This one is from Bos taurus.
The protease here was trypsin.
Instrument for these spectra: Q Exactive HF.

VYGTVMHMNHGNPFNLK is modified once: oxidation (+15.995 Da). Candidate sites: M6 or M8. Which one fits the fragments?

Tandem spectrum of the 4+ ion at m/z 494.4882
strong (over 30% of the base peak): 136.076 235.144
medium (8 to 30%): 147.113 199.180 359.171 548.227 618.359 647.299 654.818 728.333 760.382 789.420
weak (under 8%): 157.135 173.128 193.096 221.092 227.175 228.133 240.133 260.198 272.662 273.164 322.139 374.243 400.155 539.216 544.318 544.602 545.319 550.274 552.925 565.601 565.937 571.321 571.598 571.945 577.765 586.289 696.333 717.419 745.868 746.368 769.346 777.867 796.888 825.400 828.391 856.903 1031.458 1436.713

Looking at y(10)++ at 586.289 and y(11)++ at 654.818, the match is with M6, not with M8. Result: site M6, VYGTVM[Oxidation]HMNHGNPFNLK.

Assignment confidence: almost certain
Ion assignments: 136.076 = imm. Y; 147.113 = y(1); 193.096 = int YG-CO; 221.092 = int YG; 228.133 = int NL; 235.144 = a(2); 260.198 = y(2); 322.139 = int YGT; 359.171 = int NPF; 374.243 = y(3); 571.598 = y(15)+++; 577.765 = y(10)-NH3++; 586.289 = y(10)++; 618.359 = y(5); 654.818 = y(11)++; 696.333 = y(12)-CH4SO++; 728.333 = y(12)++; 745.868 = y(13)-CH4SO++; 746.368 = y(13)-CH4SO++ M+1; 769.346 = y(13)-NH3++; 777.867 = y(13)++; 789.420 = y(7); 828.391 = y(14)++; 856.903 = y(15)++; 1031.458 = b(9)-H2O